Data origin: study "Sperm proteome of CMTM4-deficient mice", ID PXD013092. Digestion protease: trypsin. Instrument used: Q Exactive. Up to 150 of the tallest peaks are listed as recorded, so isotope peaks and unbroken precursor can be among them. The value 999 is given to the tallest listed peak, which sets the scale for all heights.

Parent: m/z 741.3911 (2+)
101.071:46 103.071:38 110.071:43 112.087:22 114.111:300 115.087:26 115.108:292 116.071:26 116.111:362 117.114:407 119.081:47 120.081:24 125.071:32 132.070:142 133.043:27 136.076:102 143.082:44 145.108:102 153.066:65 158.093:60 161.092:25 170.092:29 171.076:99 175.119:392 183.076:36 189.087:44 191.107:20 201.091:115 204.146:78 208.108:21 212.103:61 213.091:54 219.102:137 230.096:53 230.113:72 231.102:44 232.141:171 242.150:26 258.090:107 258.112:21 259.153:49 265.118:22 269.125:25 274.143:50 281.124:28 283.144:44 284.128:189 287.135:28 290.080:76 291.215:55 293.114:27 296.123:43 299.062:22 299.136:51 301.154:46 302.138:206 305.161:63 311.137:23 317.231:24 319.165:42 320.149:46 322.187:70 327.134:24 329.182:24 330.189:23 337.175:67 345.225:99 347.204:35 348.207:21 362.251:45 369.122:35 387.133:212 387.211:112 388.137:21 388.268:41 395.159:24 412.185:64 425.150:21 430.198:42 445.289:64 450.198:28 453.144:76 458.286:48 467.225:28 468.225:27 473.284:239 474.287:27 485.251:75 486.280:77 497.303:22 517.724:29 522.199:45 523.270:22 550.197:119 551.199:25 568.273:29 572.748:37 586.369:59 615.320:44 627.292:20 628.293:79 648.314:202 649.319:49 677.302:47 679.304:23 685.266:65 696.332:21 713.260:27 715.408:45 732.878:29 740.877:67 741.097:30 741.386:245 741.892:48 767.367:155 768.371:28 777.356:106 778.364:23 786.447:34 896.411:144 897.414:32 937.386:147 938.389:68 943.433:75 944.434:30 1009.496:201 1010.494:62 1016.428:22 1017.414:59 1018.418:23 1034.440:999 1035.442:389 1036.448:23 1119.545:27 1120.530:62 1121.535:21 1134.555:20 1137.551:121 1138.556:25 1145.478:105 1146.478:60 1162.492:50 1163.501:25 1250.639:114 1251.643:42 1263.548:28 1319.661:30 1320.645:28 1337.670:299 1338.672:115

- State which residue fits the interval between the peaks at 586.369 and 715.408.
  The separation is 129.039, consistent with glutamate (E) at residue mass 129.043.

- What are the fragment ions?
  117.114,reporter ion
175.119,y1
116.111,reporter ion
114.111,reporter ion
115.108,reporter ion
741.386,parent^2+
473.284,b3
1009.496,y8
232.141,b1
767.367,y6
896.411,y7
1137.551,y9
1250.639,y10
145.108,cleaved tag
136.076,Y immonium
345.225,b2
204.146,a1
445.289,a3
1120.530,y9-NH3
1010.494,y8 iso1
158.093,y1-NH3
586.369,b4
741.892,parent^2+ iso1
101.071,Q immonium
715.408,b5
1251.643,y10 iso1
786.447,b6
897.414,y7 iso1
568.273,y4
732.878,parent-NH3^2+
768.371,y6 iso1
287.135,y2-NH3
450.198,y3-NH3
467.225,y3
1119.545,y9-H2O
474.287,b3 iso1
1138.556,y9 iso1
317.231,a2
679.304,y5-NH3
112.087,R-NH3 immonium
696.332,y5
1121.535,y9-NH3 iso1

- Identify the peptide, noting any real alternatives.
  [iTRAQ4plex]-SLQLEAQTYER
Conf.: 99%

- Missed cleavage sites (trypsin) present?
  Count: 0.

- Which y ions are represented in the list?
  y1, y3, y4, y5, y6, y7, y8, y9 and y10.